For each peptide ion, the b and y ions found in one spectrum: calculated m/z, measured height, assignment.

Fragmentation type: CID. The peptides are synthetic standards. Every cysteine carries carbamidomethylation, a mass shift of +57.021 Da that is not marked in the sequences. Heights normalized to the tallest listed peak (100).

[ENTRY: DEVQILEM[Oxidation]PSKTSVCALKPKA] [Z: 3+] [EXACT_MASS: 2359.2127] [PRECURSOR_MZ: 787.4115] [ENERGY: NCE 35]
222.152 <1> "y4^2+"
245.077 <11> "b2"
314.213 <1> "y6^2+"
315.203 <10> "y3"
344.145 <10> "b3"
394.228 <4> "y7^2+"
443.298 <11> "y4"
472.204 <9> "b4"
487.279 <2> "y9^2+"
537.802 <1> "y10^2+"
556.382 <6> "y5"
585.288 <14> "b5"
601.850 <3> "y11^2+"
627.419 <8> "y6"
643.818 <1> "b11^2+"
693.892 <37> "y13^2+"
694.342 <37> "b12^2+"
698.372 <13> "b6"
767.410 <27> "y14^2+"
787.393 <1> "b14^2+"
787.449 <1> "y7"
827.415 <5> "b7"
831.931 <43> "y15^2+"
867.408 <3> "b15^2+"
886.518 <9> "y8"
888.473 <100> "y16^2+"
902.926 <7> "b16^2+"
945.015 <75> "y17^2+"
959.468 <9> "b17^2+"
973.550 <8> "y9"
974.450 <13> "b8"
1009.045 <59> "y18^2+"
1023.516 <2> "b18^2+"
1058.579 <19> "y19^2+"
1071.503 <1> "b9"
1074.598 <5> "y10"
1158.535 <1> "b10"
1202.693 <1> "y11"
1286.630 <1> "b11"
1386.777 <1> "y13"
1387.677 <2> "b12"
1474.709 <1> "b13"
1533.813 <1> "y14"
1573.778 <2> "b14"
1662.855 <1> "y15"
1733.808 <1> "b15"
1804.846 <1> "b16"
1917.930 <1> "b17"
$$$$

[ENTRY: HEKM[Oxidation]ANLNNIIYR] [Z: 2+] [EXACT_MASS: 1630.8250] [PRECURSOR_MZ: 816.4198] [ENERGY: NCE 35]
267.109 <28> "b2"
338.182 <18> "y2"
364.163 <1> "b6^2+"
395.204 <15> "b3"
451.266 <28> "y3"
510.285 <1> "y8^2+"
542.239 <6> "b4"
564.350 <10> "y4"
591.290 <1> "b10^2+"
613.276 <12> "b5"
647.832 <1> "b11^2+"
678.393 <17> "y5"
683.369 <100> "y11^2+"
727.319 <19> "b6"
747.890 <46> "y12^2+"
792.436 <34> "y6"
840.403 <7> "b7"
905.520 <22> "y7"
954.446 <8> "b8"
1019.563 <35> "y8"
1068.489 <4> "b9"
1090.600 <54> "y9"
1181.573 <16> "b10"
1237.636 <38> "y10"
1294.657 <14> "b11"
1365.731 <58> "y11"
1457.721 <4> "b12"
1494.773 <4> "y12"
$$$$

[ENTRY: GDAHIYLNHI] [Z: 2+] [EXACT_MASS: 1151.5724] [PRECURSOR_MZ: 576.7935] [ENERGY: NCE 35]
173.056 <1> "b2"
244.093 <1> "b3"
269.161 <12> "y2"
329.153 <1> "b6^2+"
330.179 <1> "y5^2+"
381.152 <23> "b4"
383.204 <9> "y3"
442.717 <1> "b8^2+"
455.251 <26> "y7^2+"
490.769 <100> "y8^2+"
494.236 <50> "b5"
496.288 <13> "y4"
511.246 <72> "b9^2+"
548.283 <3> "y9^2+"
657.299 <13> "b6"
659.351 <66> "y5"
770.383 <12> "b7"
772.435 <42> "y6"
884.426 <26> "b8"
909.494 <3> "y7"
980.531 <1> "y8"
1021.485 <3> "b9"
$$$$